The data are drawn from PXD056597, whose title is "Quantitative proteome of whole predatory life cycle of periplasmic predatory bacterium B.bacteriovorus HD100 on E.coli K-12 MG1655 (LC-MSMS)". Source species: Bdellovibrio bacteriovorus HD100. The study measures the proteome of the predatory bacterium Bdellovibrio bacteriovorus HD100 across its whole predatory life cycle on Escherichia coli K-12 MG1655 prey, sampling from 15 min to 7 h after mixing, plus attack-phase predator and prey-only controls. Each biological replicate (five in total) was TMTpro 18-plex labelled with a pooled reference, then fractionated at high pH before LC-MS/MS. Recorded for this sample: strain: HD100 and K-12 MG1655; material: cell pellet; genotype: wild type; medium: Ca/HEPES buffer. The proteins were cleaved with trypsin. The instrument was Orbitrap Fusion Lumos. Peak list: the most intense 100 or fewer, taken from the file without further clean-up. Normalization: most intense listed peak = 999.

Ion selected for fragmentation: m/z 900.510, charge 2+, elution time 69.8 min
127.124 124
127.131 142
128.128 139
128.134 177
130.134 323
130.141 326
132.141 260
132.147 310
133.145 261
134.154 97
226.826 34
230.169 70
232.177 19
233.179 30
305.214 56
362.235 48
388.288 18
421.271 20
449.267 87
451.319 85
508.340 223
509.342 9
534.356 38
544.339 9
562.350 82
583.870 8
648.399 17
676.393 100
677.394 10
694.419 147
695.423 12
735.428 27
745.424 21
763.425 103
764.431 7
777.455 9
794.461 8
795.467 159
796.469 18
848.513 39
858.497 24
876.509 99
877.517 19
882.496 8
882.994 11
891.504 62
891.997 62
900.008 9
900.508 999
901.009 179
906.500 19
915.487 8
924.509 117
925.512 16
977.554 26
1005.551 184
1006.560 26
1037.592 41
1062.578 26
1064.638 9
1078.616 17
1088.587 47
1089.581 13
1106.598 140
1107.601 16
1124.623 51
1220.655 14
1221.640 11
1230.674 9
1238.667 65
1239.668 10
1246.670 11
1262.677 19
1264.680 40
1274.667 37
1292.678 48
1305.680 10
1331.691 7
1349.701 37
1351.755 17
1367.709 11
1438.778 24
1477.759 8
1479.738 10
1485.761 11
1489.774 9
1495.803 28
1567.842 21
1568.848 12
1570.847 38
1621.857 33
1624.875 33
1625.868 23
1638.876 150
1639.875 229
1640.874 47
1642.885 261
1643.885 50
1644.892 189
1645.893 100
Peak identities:
127.124 → reporter
127.131 → reporter
128.128 → reporter
128.134 → reporter
130.134 → reporter
130.141 → reporter
132.141 → reporter
132.147 → reporter
133.145 → reporter
134.154 → reporter
305.214 → whole tag
362.235 → b1+
421.271 → a2+
449.267 → b2+
451.319 → y1+
508.340 → y2+
509.342 → y2+ isotope
534.356 → a3+
544.339 → b3-H2O+
562.350 → b3+
648.399 → a4+
676.393 → b4+
677.394 → b4+ isotope
694.419 → y3+
695.423 → y3+ isotope
735.428 → a5+
763.425 → b5+
764.431 → b5+ isotope
777.455 → y4-H2O+
795.467 → y4+
796.469 → y4+ isotope
848.513 → a6+
858.497 → b6-H2O+
876.509 → b6+
877.517 → b6+ isotope
891.504 → p-H2O++
900.508 → p++
901.009 → p++ isotope
906.500 → y5-H2O+
924.509 → y5+
925.512 → y5+ isotope
977.554 → a7+
1005.551 → b7+
1006.560 → b7+ isotope
1037.592 → y6+
1088.587 → b8-H2O+
1089.581 → b8-H2O+ isotope
1106.598 → b8+
1107.601 → b8+ isotope
1124.623 → y7+
1220.655 → y8-H2O+
1221.640 → y8-NH3+
1238.667 → y8+
1239.668 → y8+ isotope
1264.680 → a9+
1274.667 → b9-H2O+
1292.678 → b9+
1331.691 → b10-H2O+
1349.701 → b10+
1351.755 → y9+
1438.778 → y10+
ID: [+304.2071]-GSINSLETWGK[+304.2071]
Reliability: 99%
Theoretical neutral mass: 1799.0074 Da; Share of listed intensity explained: 78%; Bond coverage: 10 of 10; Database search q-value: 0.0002; Source protein: Small ribosomal subunit protein bS6 (rpsF, Q6MRP3); Protein positions: 41-51; Observed mass: 1799.005 Da